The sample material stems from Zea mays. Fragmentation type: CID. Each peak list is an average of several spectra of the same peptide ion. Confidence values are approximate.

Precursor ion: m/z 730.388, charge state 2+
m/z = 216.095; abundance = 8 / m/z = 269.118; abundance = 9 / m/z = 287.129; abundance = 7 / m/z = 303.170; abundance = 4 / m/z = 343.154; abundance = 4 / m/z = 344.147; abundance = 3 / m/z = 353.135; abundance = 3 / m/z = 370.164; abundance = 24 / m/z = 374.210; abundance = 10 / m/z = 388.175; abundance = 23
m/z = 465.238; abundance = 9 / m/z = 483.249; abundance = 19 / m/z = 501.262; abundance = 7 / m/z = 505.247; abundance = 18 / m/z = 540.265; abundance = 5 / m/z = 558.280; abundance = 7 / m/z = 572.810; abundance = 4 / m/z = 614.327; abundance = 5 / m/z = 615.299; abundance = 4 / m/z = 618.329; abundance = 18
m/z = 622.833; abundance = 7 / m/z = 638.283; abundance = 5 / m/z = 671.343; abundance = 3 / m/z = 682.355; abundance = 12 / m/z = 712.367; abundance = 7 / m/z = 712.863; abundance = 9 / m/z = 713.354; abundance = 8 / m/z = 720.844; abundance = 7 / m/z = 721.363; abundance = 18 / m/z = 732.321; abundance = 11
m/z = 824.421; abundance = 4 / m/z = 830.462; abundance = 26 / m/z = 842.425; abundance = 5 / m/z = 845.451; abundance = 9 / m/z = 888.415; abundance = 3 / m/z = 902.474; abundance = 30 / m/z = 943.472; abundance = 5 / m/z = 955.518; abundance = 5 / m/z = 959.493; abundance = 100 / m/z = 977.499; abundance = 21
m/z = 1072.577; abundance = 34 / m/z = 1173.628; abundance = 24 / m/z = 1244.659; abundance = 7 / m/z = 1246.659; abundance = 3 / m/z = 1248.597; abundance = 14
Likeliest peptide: NTATIGGNIIMAQR
Certainty: 0.99
Modified residues: none
Calculated monoisotopic mass: 1458.7613 Da
Intensity explained: 71%
Residues whose order the peaks leave open: N1-T2, N8-I9, Q13-R14
Peak labels:
b2 216.095
b3-H2O 269.118
b3 287.129
y2 303.170
b4-H2O 370.164
y3 374.210
b4 388.175
b5-H2O 483.249
b5 501.262
y4 505.247
b6-H2O 540.265
b6 558.280
y12-NH3++ 614.327
b7 615.299
y5 618.329
y12++ 622.833
p-H2O++ 721.363
b9-H2O 824.421
b9 842.425
y7 845.451
y8 902.474
y9 959.493
y10 1072.577
y11 1173.628
y12 1244.659